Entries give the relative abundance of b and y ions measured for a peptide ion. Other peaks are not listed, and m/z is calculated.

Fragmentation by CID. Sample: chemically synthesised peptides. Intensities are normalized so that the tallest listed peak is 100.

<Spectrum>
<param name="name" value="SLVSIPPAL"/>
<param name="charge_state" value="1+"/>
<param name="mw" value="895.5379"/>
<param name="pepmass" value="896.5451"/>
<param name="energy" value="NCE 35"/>
<Mz>300.19 397.24 500.31 510.33 597.36 765.45</Mz>
<I>4 100 2 2 2 5</I>
<label>"y3" "y4" "b5" "y5" "y6" "b8"</label>
</Spectrum>

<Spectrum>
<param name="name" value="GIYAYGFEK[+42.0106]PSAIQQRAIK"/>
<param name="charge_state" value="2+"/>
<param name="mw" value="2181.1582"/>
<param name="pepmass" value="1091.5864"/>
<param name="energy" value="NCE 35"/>
<Mz>334.18 405.21 487.34 568.28 615.39 625.30 628.30 641.39 705.91 720.36 743.45 772.37 779.44 807.95 856.54 889.48 901.41 925.00 926.47 927.57 961.99 1006.53 1014.61 1018.53 1071.51 1111.66 1255.60 1281.76 1326.64 1410.81 1439.72 1557.87 1567.78 1614.90 1695.84 1777.96 1849.00 1851.94</Mz>
<I>2 4 5 5 8 2 1 4 2 3 18 4 6 14 13 7 11 21 3 7 5 25 5 10 20 100 2 41 3 19 5 6 2 20 2 6 1 2</I>
<label>"b3" "b4" "y4" "b5" "y5" "b6" "b11 2+" "y11 2+" "y12 2+" "b13 2+" "y6" "b7" "y13 2+" "y14 2+" "y7" "y15 2+" "b8" "y16 2+" "b16 2+" "y8" "b17 2+" "y17 2+" "y9" "b18 2+" "b9" "y10" "b11" "y11" "b12" "y12" "b13" "y13" "b14" "y14" "b15" "y15" "y16" "b16"</label>
</Spectrum>

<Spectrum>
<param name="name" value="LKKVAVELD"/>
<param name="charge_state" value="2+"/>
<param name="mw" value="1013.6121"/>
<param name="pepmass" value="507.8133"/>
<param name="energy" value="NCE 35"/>
<Mz>242.19 247.13 320.23 370.28 376.17 384.75 387.22 441.29 451.27 469.35 475.24 540.39 546.28 639.46 645.35 768.50 773.44 881.58 901.54</Mz>
<I>16 30 7 7 16 11 1 100 25 29 22 19 7 73 8 69 66 7 5</I>
<label>"b2" "y2" "b6 2+" "b3" "y3" "b7 2+" "y7 2+" "b8 2+" "y8 2+" "b4" "y4" "b5" "y5" "b6" "y6" "b7" "y7" "b8" "y8"</label>
</Spectrum>

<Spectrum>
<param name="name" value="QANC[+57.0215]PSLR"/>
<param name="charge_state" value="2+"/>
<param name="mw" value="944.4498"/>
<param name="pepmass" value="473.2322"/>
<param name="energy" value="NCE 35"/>
<Mz>175.12 200.10 288.20 314.15 316.66 373.68 375.24 409.20 632.32 746.36 771.35 817.40</Mz>
<I>53 17 28 100 25 34 25 8 40 51 4 8</I>
<label>"y1" "b2" "y2" "b3" "y5 2+" "y6 2+" "y3" "y7 2+" "y5" "y6" "b7" "y7"</label>
</Spectrum>

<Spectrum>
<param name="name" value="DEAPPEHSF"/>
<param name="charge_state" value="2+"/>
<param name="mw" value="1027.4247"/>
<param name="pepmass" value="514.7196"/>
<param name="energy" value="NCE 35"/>
<Mz>245.08 316.11 357.17 390.18 392.68 413.17 432.18 616.27 639.26 713.33 784.36 863.35</Mz>
<I>52 40 26 2 19 4 2 8 1 100 27 1</I>
<label>"b2" "b3" "y6 2+" "y3" "y7 2+" "b4" "b8 2+" "y5" "b6" "y6" "y7" "b8"</label>
</Spectrum>

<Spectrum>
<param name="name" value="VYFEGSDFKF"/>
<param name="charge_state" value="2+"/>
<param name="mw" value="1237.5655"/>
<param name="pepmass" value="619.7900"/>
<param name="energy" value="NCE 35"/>
<Mz>263.14 294.18 410.21 441.25 488.72 537.25 539.25 556.28 570.26 596.27 643.31 683.30 700.33 798.33 829.37 945.40 976.44 1073.49 1139.50</Mz>
<I>30 17 10 22 14 28 18 7 11 14 6 6 34 18 24 34 100 38 7</I>
<label>"b2" "y2" "b3" "y3" "y8 2+" "b9 2+" "b4" "y4" "y9 2+" "b5" "y5" "b6" "y6" "b7" "y7" "b8" "y8" "b9" "y9"</label>
</Spectrum>

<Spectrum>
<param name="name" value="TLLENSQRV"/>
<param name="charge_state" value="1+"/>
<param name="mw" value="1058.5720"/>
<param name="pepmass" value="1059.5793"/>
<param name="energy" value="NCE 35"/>
<Mz>328.22 402.25 457.27 489.28 571.31 603.32 658.34 732.36 786.40 845.45 942.50 958.53</Mz>
<I>2 4 3 8 4 100 5 6 5 9 60 8</I>
<label>"b3" "y3" "b4" "y4" "b5" "y5" "b6" "y6" "b7" "y7" "b8" "y8"</label>
</Spectrum>

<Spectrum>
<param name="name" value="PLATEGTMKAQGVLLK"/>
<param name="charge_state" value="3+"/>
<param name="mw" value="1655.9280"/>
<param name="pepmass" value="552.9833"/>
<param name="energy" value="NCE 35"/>
<Mz>211.14 260.20 282.18 373.28 383.23 428.78 494.30 500.76 512.27 529.37 544.83 564.79 573.34 637.86 657.43 688.38 699.38 723.90 728.47 755.92 780.44 856.56</Mz>
<I>6 1 3 1 1 2 2 1 2 2 2 2 9 4 3 16 1 100 6 2 25 1</I>
<label>"b2" "y2" "b3" "y3" "b4" "y8 2+" "y9 2+" "b10 2+" "b5" "y5" "y10 2+" "b11 2+" "y11 2+" "y12 2+" "y6" "y13 2+" "b14 2+" "y14 2+" "y7" "b15 2+" "y15 2+" "y8"</label>
</Spectrum>